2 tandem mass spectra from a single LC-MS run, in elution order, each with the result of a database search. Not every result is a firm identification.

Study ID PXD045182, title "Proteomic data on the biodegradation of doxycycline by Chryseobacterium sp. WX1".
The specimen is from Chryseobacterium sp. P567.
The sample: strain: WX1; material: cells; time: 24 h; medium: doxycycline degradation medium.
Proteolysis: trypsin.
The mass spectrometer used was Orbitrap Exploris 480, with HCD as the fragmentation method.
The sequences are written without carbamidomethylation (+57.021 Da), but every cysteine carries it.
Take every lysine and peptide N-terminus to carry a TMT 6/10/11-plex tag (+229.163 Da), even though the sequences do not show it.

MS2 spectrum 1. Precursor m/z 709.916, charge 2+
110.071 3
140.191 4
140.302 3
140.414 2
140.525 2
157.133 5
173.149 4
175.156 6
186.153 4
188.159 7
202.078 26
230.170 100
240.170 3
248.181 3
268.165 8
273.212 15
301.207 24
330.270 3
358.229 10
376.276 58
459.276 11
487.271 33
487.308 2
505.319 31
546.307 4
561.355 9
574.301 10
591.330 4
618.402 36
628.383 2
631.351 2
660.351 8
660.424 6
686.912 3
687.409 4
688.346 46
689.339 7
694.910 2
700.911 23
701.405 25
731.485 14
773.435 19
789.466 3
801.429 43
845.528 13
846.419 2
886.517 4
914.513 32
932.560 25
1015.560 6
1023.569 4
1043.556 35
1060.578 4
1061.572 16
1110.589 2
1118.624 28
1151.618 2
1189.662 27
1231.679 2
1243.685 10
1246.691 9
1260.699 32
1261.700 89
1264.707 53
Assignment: AGESNILEK
Probability: 99%
Alternative assignments: -
Chemical formula: C56[13C]8H109N13[15N]2O20
Fragment ions: 230.170 (tag ion), 376.276 (y1), 688.346 (b5), 801.429 (b6), 618.402 (y3), 1043.556 (b8), 487.271 (b3), 914.513 (b7), 505.319 (y2), 1118.624 (y8), 932.560 (y6), 701.405 (precursor-NH3++), 301.207 (b1), 700.911 (precursor-H2O++), 773.435 (a6), 273.212 (a1), 731.485 (y4), 845.528 (y5), 459.276 (a3), 574.301 (b4), 358.229 (b2), 660.351 (a5), 1015.560 (a8), 546.307 (a4), 886.517 (a7), 487.308 (y2-H2O)

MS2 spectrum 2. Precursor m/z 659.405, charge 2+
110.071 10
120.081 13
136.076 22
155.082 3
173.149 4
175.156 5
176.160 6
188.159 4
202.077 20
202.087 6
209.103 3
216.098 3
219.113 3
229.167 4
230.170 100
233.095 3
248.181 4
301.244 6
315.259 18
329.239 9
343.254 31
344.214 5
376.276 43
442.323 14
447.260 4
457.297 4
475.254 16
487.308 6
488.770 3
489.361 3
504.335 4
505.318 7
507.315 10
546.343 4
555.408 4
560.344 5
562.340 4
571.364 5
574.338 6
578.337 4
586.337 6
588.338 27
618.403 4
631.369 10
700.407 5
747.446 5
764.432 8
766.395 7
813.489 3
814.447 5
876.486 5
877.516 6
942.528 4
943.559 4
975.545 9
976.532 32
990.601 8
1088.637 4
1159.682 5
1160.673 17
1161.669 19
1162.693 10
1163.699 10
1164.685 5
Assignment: LVEELEK
Probability: 80%
Alternative assignments: VLEELEK - 5%
Another sequence also explains some of the peaks.
Fragment ions, taking the likeliest candidate: 230.170 (tag ion), 376.276 (y1), 343.254 (b1), 315.259 (a1), 442.323 (b2), 505.318 (y2), 487.308 (y2-H2O), 747.446 (y4), 876.486 (y5), 571.364 (b3), 700.407 (b4), 942.528 (b6), 618.403 (y3), 813.489 (b5)